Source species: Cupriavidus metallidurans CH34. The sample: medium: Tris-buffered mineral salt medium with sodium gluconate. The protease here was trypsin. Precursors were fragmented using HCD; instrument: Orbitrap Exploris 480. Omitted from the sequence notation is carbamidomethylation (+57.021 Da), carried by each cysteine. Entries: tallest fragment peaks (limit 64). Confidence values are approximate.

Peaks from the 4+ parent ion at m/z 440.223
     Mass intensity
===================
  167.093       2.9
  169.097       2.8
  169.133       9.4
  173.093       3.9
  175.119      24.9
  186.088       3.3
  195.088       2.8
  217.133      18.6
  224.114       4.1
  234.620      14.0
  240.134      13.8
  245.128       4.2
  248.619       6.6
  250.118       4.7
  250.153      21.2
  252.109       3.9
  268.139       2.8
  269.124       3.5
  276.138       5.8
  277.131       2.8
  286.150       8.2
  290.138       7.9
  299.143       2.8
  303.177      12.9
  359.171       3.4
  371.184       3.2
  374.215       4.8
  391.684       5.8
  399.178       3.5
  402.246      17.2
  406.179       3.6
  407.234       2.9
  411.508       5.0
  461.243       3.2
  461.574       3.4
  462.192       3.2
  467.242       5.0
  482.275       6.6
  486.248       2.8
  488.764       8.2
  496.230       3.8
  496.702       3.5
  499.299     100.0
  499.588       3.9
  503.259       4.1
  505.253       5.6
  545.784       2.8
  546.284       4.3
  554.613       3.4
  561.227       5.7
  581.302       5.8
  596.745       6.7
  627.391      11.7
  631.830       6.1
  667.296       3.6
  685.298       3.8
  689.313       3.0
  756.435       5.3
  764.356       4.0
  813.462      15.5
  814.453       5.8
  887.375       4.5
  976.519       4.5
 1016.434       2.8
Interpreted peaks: {"y1 +R": 175.119, "y2 +Q": 303.177, "y3 +V": 402.246, "y4 +P": 499.299, "y4^2": 250.153, "y5 +K": 627.391, "y6 +E": 756.435, "y7 +G": 813.462, "y7^2": 407.234, "y8 +Y": 976.519, "y8^2": 488.764, "y9^2 +N": 545.784, "y10^2 +A": 581.302, "y11^2 +T": 631.830, "y12^3 +H": 467.242, "y13^3 +G": 486.248, "y14^3 +G": 505.253, "b2 +PF": 245.128, "b4 +GG": 359.171, "b5 +H": 496.230, "b5^2": 248.619, "b6^2 +T": 299.143, "b8^2 +AN": 391.684, "y2-17": 286.150, "y4-17": 482.275, "b6-18^2": 290.138, "b8-18": 764.356, "a2": 217.133, "internal-GH-28": 167.093, "internal-TA": 173.093, "internal-AN": 186.088, "internal-GH": 195.088, "internal-GGH": 252.109, "internal-FGGH": 399.178}
Peptide: PFGGHTANYGEKPVQR
Confidence: very high, 99%
Modified residues: none
Calculated mass: 1756.8645 Da
Backbone bonds with an ion: 14 of 15
Protein: Succinate dehydrogenase flavoprotein subunit (sdhA, Q1LKG5)
Protein positions: 123-138
Protein's organism: Cupriavidus metallidurans
Neutral mass: 1756.863 Da
Order not shown by the fragments: P1-F2